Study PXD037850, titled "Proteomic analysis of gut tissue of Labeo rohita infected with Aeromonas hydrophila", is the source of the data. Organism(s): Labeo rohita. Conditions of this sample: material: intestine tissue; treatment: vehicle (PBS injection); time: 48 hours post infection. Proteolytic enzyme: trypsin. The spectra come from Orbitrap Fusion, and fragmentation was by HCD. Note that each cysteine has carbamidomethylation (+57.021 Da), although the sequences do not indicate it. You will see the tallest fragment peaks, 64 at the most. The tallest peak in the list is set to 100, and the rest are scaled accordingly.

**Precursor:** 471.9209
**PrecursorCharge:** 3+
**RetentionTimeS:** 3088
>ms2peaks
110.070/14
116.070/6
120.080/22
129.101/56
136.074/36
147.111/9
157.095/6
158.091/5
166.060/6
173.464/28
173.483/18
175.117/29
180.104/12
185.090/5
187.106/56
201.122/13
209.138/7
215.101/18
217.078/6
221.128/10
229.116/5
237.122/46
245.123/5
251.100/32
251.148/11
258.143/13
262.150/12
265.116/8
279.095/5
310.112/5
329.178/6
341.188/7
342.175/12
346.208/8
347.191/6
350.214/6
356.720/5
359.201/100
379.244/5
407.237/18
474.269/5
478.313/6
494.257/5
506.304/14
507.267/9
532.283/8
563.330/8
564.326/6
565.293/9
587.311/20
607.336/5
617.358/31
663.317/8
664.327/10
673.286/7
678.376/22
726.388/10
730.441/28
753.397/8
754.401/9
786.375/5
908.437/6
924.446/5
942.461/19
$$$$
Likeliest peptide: GVIHVGYTDLPSR
P(correct): 99%
Modifications: none | Elemental formula: C63H100N18O19 | Intensity explained: 54% | Cleavages seen: 10 of 12 | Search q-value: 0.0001 | Measured neutral mass: 1412.741 Da | Order not shown by the fragments: G1-V2, I3-H4
Peak labels:
359.201,y3
129.101,a2
237.122,int YT-CO
136.074,Imm-Y
175.117,y1
587.311,y5
942.461,b9
407.237,b4
110.070,Imm-H
506.304,b5
201.122,int DL-CO
342.175,y3-NH3
262.150,y2
180.104,y3(2+)
251.148,int IH
726.388,b7
265.116,int YT
563.330,b6
341.188,y3-H2O
908.437,y8
217.078,int TD
350.214,int VIH
478.313,a5
157.095,b2
229.116,int DL
245.123,y2-NH3
924.446,b9-H2O
158.091,y1-NH3
379.244,a4
185.090,int PS